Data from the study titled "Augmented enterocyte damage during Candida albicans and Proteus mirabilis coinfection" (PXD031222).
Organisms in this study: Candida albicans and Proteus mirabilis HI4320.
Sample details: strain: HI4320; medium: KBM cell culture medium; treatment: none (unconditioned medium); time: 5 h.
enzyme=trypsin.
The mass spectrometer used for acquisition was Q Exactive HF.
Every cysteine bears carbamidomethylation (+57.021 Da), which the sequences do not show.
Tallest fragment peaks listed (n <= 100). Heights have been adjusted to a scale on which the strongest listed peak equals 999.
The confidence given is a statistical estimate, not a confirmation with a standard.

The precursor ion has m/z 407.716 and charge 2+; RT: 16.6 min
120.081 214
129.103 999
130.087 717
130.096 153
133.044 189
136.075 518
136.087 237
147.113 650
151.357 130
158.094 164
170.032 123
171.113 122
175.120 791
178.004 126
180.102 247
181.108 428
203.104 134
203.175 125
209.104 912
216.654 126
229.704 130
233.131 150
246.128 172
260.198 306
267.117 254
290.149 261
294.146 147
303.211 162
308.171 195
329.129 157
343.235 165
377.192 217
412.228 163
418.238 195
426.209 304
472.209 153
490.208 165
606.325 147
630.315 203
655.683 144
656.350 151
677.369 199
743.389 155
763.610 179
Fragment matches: 147.113 y1 | 260.198 y2 | 606.325 y5 | 677.369 y6 | 209.104 b2 | 308.171 b3 | 129.103 y1-H2O | 130.087 y1-NH3 | 377.192 b4-H2O | 181.108 a2 | 133.044 Imm-C(cam)
Top candidate: HAVSCLK
Assignment confidence: strong
Other candidates: none
Theoretical neutral mass: 813.4167 Da
Bond coverage: 5 of 6
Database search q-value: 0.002
Source protein: Oligopeptide ABC transporter, ATP-binding protein (oppF, B4EXA6)
Protein's organism: Proteus mirabilis
Precursor neutral mass: 813.417 Da
Residues the ladder does not order: S4-C5